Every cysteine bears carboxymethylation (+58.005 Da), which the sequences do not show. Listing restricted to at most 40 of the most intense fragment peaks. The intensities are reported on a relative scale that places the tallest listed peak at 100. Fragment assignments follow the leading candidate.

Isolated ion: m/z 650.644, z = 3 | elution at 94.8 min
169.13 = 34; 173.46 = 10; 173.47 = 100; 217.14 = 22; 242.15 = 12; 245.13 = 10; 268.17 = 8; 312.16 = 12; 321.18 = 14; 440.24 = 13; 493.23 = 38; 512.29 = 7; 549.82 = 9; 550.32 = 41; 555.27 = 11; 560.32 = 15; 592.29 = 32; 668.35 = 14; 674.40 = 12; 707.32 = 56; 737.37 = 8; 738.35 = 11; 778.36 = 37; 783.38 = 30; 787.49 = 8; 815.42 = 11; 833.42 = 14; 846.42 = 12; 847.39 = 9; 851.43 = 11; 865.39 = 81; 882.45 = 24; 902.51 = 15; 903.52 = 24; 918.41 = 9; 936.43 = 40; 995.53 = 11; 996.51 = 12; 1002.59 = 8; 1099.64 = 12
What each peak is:
321.18 y3
493.23 y5
592.29 y6
707.32 y7
778.36 y8
865.39 y9
936.43 y10
245.13 b2
847.39 y9-H2O
918.41 y10-H2O
512.29 b5-H2O
833.42 b8-H2O
217.14 a2
Top candidate: LMATLFSSYASADVGDSSK, confident, 99%
Modified residues: none | Molecular formula: C84H132N20O31S | Monoisotopic mass: 1948.9088 Da | Cleavages seen: 8 of 18 | Residues the ladder does not order: L1-M2, A3-Y9, G15-D16, S17-K19

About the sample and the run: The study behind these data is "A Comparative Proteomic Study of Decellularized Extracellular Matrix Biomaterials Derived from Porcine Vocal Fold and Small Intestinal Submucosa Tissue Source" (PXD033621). Species: Sus scrofa. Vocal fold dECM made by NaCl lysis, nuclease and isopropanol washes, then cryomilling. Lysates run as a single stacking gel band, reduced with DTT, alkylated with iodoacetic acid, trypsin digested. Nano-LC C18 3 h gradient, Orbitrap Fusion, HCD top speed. The sample: material: vocal fold; treatment: native (not decellularized). enzyme=trypsin. The spectra were recorded on Orbitrap Fusion.